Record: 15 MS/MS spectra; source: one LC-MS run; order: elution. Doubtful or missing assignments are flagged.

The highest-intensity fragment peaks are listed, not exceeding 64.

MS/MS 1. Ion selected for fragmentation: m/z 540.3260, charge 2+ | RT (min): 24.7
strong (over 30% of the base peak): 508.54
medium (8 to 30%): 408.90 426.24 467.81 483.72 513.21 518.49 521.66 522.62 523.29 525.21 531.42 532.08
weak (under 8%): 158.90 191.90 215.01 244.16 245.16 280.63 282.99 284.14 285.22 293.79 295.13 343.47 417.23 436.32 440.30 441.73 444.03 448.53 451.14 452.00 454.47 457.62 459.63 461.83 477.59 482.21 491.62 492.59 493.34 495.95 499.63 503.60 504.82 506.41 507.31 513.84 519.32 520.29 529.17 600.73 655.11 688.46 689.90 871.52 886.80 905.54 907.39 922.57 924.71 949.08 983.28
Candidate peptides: unknown
Neutral mass: 1078.637 Da

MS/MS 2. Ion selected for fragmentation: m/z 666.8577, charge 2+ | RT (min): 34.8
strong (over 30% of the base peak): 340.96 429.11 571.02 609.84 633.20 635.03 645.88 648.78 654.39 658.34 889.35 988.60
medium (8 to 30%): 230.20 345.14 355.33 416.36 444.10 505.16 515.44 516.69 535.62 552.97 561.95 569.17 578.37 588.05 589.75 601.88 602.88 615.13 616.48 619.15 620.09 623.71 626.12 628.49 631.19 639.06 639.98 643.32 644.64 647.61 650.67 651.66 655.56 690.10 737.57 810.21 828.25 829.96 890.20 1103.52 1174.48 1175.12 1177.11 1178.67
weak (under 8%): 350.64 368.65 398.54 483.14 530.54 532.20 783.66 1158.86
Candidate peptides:
1. (tmt)-DVAQGQTQTR	85%
Neutral mass: 1331.701 Da
Residues the ladder does not order: T7-R10
Marked peaks: b1 = 345.14; a2 = 416.36; b2 = 444.10; y4 = 505.16; b3 = 515.44; a4 or y5-H2O = 615.13; b4-NH3 = 626.12; y5 = 633.20; b4 = 643.32; y6 = 690.10; b6-H2O = 810.21; b6 = 828.25; y8 = 889.35; y8 13C = 890.20; y9 = 988.60

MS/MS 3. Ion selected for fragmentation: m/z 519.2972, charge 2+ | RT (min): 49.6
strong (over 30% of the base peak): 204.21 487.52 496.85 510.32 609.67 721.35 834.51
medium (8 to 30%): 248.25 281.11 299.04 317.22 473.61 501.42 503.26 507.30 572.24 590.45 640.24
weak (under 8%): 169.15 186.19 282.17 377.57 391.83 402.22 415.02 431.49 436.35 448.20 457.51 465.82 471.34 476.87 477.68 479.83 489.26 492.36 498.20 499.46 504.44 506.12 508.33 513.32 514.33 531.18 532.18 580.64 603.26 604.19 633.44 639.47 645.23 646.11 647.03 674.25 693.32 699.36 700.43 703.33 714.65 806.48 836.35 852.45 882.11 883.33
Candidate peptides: no peptide assigned
Neutral mass: 1036.580 Da

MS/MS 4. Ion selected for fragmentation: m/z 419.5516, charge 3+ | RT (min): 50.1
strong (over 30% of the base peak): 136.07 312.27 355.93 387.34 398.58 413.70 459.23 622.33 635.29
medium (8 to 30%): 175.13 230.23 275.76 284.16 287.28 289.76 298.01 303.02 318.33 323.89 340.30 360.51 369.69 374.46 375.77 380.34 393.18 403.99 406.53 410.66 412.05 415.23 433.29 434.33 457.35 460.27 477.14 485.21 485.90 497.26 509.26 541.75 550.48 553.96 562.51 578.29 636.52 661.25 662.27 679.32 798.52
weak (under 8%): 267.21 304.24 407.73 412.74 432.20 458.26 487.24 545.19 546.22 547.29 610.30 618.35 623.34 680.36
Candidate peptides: none found
Neutral mass: 1255.633 Da

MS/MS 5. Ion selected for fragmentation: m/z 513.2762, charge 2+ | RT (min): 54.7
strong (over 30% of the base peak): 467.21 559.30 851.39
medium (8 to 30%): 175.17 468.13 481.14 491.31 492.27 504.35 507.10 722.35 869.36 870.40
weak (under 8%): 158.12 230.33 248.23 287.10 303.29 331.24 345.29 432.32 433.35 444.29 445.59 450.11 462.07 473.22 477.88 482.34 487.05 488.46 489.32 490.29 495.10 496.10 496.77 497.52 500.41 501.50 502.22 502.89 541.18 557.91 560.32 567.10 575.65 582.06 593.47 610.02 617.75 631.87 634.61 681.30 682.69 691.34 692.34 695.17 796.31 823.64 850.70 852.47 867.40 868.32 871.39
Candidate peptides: no peptide assigned
Neutral mass: 1024.538 Da

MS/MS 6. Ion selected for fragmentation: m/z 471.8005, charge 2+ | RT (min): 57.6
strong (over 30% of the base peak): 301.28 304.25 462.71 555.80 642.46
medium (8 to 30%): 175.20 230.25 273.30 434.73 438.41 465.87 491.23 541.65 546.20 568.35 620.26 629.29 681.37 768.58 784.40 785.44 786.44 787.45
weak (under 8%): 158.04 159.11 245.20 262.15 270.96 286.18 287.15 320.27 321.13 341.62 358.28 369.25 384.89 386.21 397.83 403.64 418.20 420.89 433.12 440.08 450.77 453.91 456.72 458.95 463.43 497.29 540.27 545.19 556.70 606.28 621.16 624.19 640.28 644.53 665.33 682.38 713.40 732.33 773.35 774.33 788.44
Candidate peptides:
1. (tmt)-APVALSR	60%
2. (tmt)-APVAISR	20%
Neutral mass: 941.586 Da
Marked peaks for the first candidate: y1 = 175.20; y2-NH3 = 245.20; y2 = 262.15; a1 = 273.30; b1 = 301.28; y3-NH3 = 358.28; p-H2O(2+) = 462.71; b3 = 497.29; b4 = 568.35; y6 = 642.46; b5 = 681.37; b5 13C = 682.38; b6 = 768.58

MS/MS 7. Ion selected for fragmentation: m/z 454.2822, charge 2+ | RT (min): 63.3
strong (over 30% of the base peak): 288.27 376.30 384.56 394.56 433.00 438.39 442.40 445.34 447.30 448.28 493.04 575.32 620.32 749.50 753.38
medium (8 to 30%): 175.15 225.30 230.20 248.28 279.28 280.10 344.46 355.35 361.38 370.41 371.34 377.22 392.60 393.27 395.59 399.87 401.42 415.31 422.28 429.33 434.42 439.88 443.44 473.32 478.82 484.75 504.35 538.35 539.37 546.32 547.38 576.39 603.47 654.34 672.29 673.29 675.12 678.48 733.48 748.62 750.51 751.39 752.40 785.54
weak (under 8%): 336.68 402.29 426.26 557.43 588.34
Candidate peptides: no reliable match
Neutral mass: 906.550 Da

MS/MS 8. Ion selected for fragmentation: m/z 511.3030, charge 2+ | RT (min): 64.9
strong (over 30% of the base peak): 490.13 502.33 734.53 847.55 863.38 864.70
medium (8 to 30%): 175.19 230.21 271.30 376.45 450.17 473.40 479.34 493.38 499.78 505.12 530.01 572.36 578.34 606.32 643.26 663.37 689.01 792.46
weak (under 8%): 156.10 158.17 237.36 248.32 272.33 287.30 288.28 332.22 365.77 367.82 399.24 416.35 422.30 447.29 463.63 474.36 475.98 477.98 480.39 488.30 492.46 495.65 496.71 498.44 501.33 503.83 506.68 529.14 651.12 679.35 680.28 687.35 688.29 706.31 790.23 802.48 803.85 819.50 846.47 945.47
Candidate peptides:
1. (tmt)-GYGVGALR	80%
Neutral mass: 1020.591 Da
Marked peaks: y1-NH3 = 158.17; y1 = 175.19; y2-NH3 = 271.30; b1 = 287.30; y4-NH3 = 399.24; y4 = 416.35; a2 = 422.30; b2 = 450.17; a3 = 479.34; p-H2O(2+) = 502.33; y6 = 572.36; a4 = 578.34; b4 = 606.32; b5 = 663.37; b6 = 734.53; a7 = 819.50; b7 = 847.55

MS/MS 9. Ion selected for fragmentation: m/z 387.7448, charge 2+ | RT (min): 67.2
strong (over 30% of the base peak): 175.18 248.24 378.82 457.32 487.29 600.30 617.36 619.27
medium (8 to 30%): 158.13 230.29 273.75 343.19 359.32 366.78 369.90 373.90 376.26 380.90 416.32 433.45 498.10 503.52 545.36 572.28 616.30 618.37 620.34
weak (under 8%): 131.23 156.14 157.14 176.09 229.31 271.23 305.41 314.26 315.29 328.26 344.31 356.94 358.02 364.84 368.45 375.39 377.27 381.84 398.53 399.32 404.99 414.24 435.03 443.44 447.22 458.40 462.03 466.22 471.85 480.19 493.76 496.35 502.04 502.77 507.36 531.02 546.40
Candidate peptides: no confident match
Neutral mass: 773.475 Da

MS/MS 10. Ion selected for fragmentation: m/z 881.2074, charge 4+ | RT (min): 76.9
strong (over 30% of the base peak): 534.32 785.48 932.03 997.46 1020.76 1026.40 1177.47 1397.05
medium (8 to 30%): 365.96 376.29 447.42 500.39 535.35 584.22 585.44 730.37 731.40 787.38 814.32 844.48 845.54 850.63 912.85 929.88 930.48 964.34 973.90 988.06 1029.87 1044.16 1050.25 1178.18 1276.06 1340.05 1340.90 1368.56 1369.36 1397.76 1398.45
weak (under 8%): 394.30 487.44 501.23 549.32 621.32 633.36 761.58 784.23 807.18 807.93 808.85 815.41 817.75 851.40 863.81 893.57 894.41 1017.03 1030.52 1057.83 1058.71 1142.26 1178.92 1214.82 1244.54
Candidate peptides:
1. (ac)-MEEEHEEGK(tmt)K(tmt)EEGAPAAPVEGGPVSAK(tmt)	99%
Neutral mass: 3520.800 Da
Residues the ladder does not order: M1-E4, H5-A14, P15-A17, P18-V19
Marked peaks: y5(2+) = 365.96; y1 = 376.29; y6(2+) = 394.30; y2 = 447.42; y8(2+) = 487.44; y3 = 534.32; y3 13C = 535.35; y10(2+) = 585.44; y4 = 633.36; y5 = 730.37; y5 13C = 731.40; b17(3+) = 785.48; y6 = 787.38; y7 = 844.48; y23(3+) = 988.06; b14(2+) = 1057.83; b17(2+) = 1177.47; b20(2+) or y21-NH3(2+) = 1340.05; b21(2+) = 1368.56; b22(2+) = 1397.05

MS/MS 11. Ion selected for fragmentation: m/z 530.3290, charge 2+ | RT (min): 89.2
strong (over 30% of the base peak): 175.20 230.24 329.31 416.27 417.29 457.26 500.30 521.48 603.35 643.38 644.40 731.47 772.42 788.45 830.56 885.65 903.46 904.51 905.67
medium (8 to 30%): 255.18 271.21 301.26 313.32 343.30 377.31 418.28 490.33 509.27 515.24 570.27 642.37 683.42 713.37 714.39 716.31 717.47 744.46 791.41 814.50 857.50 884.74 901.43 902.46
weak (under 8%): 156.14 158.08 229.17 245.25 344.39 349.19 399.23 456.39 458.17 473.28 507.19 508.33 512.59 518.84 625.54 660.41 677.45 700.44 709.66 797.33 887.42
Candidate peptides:
1. (tmt)-FLIGQPR	80%
2. (tmt)-VQAPFLR	10%
Neutral mass: 1058.643 Da
Marked peaks for the first candidate: y1-NH3 = 158.08; y1 = 175.20; y4(2+) = 229.17; y2-NH3 = 255.18; a1 = 349.19; b1 = 377.31; y4 = 457.26; y4 13C = 458.17; b2-NH3 = 473.28; b2 = 490.33; p-H2O(2+) = 521.48; y5 = 570.27; b3 = 603.35; b4-H2O = 642.37; b4 = 660.41; y6 = 683.42; b5 = 788.45; b6 = 885.65

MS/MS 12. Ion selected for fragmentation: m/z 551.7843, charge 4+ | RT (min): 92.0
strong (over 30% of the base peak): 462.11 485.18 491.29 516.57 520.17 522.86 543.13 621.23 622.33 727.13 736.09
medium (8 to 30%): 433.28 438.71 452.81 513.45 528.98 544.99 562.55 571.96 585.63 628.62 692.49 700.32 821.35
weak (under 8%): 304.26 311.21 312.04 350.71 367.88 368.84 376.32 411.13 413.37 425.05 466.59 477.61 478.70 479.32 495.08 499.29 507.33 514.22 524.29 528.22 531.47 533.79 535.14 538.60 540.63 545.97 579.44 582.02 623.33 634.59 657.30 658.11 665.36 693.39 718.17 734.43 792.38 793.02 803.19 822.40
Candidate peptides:
1. (tmt)-RDEHLFDLQSITSEER	85%
Neutral mass: 2203.108 Da
Residues the ladder does not order: R1-D7, L8-Q9, E15-R16
Marked peaks: y2 = 304.26; y3 = 433.28; b9(3+) = 462.11; b10(3+) = 491.29; y4 = 520.17; b7(2+) = 571.96; y5 = 621.23; y5 13C = 622.33; b9(2+) = 692.49; y6 = 734.43; b10(2+) = 736.09; y7 = 821.35; y7 13C = 822.40

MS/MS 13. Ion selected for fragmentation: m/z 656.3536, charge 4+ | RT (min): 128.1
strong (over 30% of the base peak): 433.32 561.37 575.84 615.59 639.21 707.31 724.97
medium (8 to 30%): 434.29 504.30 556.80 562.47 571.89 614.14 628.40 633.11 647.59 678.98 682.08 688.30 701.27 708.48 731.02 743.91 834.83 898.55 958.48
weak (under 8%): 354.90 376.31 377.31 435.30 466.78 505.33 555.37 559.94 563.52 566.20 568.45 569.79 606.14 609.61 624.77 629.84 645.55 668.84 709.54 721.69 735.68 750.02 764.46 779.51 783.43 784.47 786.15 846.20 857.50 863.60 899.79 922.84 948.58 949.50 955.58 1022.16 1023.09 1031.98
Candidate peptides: no confident match
Neutral mass: 2621.385 Da

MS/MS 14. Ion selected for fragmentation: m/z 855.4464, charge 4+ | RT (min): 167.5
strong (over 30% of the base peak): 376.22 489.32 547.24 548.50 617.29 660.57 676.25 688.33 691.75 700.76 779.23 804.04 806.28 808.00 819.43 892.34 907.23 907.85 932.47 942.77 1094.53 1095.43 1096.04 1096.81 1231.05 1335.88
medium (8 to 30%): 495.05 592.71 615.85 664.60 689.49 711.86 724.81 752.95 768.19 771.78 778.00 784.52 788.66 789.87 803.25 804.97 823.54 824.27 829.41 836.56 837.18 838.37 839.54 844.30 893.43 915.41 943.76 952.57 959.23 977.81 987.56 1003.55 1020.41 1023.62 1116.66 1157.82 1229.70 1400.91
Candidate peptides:
1. (tmt)-GFGFVSYELPESAQAAIANMNGFQIGNK(tmt)	90%
Neutral mass: 3417.756 Da
Residues the ladder does not order: G1-S6, P10-A15, A18-F23, G26-N27
Marked peaks: y1 = 376.22; y3 = 547.24; y4 = 660.57; y11(2+) = 711.86; y5 = 788.66; y13(2+) = 804.04; b6 = 824.27; b15(2+) = 907.23; b16(2+) = 942.77; b7 = 987.56; y19(2+) = 1096.04; b8 = 1116.66; b9 = 1229.70

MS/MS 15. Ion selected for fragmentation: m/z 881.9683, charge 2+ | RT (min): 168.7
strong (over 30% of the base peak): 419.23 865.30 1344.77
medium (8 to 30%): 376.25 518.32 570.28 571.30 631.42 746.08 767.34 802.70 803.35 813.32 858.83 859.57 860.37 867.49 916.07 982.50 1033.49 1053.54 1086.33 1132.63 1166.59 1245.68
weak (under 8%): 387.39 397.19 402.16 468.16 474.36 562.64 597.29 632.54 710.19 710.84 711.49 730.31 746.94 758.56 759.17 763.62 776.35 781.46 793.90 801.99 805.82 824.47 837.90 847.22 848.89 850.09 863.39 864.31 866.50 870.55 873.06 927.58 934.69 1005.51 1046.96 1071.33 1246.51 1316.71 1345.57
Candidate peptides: none found
Neutral mass: 1761.922 Da

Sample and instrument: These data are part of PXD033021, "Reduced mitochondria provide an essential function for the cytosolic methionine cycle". The biological source of the sample is Paratrimastix pyriformis. The study maps the subcellular proteome of the free-living anaerobic flagellate Paratrimastix pyriformis, which has reduced mitochondria, using LOPIT. Differential centrifugation fractions were TMT-labelled, pooled into one multiplex and split into high-pH reversed-phase fractions, to assign proteins to organelles including those of one-carbon folate metabolism. Sample details: material: cells; tmt channels: differential centrifugation subcellular fractions (LOPIT). Digested with trypsin. Instrument = Orbitrap Fusion; fragmentation = CID. Fragment masses are of low resolution, good to about 0.5 m/z.